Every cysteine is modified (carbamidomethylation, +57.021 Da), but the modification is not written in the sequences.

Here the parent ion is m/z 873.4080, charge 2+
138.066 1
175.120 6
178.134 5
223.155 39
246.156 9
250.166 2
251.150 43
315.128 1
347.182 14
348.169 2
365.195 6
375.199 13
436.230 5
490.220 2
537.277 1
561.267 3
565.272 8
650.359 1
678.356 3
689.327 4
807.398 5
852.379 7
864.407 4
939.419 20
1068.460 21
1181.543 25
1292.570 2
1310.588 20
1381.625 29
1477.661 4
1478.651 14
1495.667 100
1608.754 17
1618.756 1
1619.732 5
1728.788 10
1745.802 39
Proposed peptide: HLNAELESYQADEAR (confidence 0.99)
PTMs: none
Formula: C73H112N22O28
Precursor mass error: -0.1 ppm
Intensity explained: 95%
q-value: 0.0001
Protein: Protein Spindly (LOC113495390, A0A7E5VNI9)
Location: 64-78
Organism: Trichoplusia ni
Neutral mass: 1744.801 Da
Residues the ladder does not order: none
Fragment assignments:
175.120: y1
223.155: a2
246.156: y2
251.150: b2
315.128: internal-NAE
347.182: b3-H2O
348.169: b3-NH3
365.195: b3
375.199: y3
436.230: b4
490.220: y4
537.277: a5
561.267: y5
565.272: b5
650.359: a6
678.356: b6
689.327: y6
807.398: b7
852.379: y7
864.407: precursor-H2O^2
939.419: y8
1068.460: y9
1181.543: y10
1292.570: y11-H2O
1310.588: y11
1381.625: y12
1477.661: y13-H2O
1478.651: y13-NH3
1495.667: y13
1608.754: y14
1745.802: precursor

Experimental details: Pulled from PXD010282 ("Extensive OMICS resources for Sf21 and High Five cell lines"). Organisms in this study: Spodoptera frugiperda and Trichoplusia ni. The enzyme used for digestion was trypsin. Multiply charged fragments may be listed at their singly charged m/z, since the data were charge-deconvoluted.